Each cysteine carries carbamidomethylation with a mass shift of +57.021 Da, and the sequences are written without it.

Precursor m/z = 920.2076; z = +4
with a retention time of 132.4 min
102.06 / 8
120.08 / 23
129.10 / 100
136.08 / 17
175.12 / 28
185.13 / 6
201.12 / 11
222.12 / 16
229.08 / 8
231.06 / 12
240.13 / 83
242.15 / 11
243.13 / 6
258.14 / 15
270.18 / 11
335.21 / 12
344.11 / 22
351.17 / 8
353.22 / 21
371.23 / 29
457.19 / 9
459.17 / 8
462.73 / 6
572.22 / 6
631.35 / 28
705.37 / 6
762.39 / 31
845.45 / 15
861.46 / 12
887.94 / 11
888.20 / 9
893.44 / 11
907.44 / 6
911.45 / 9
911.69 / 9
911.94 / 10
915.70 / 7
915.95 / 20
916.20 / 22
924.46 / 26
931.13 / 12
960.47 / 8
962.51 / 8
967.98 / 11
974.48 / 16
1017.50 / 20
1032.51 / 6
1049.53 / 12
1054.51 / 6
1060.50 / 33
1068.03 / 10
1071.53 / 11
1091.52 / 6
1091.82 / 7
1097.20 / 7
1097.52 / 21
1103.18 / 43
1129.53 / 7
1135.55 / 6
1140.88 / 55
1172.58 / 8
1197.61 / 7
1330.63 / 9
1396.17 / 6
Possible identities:
- EKLQEEMLQREEAENTLQSFRQDVDNASLAR (good, 90%)
Elemental formula: C152H249N47O57S; Explained intensity: 56%; Backbone bonds with an ion: 14 of 30; From protein: Vimentin (VIM, P08670); Species: Homo sapiens
Marked peaks: 102.06 [a1] | 120.08 [immonium F] | 175.12 [y1] | 185.13 [LA internal] | 201.12 [SL internal] | 240.13 [b2-H2O] | 242.15 [LQ internal] | 258.14 [b2] | 353.22 [b3-H2O] | 371.23 [b3] | 631.35 [y6] | 845.45 [y8] | 887.94 [y30 4+] | 888.20 [y30 4+ iso1] | 915.70 [parent-H2O 4+] | 915.95 [parent-NH3 4+] | 916.20 [parent-NH3 4+ iso1] | 960.47 [y9] | 967.98 [y17 2+] | 974.48 [y25 3+] | 1017.50 [y26 3+] | 1032.51 [y18 2+] | 1054.51 [b26 3+] | 1060.50 [y27 3+] | 1068.03 [y19 2+] | 1071.53 [y10-NH3] | 1091.52 [b18-H2O 2+] | 1103.18 [y28 3+] | 1135.55 [b19-NH3 2+] | 1140.88 [y29 3+] | 1330.63 [y23-NH3 2+]

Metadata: Source organism: Homo sapiens. The sample: material: breast tumour tissue (FFPE) spiked with super-SILAC mix. Peptides were produced with trypsin as the protease. Fragmentation by HCD.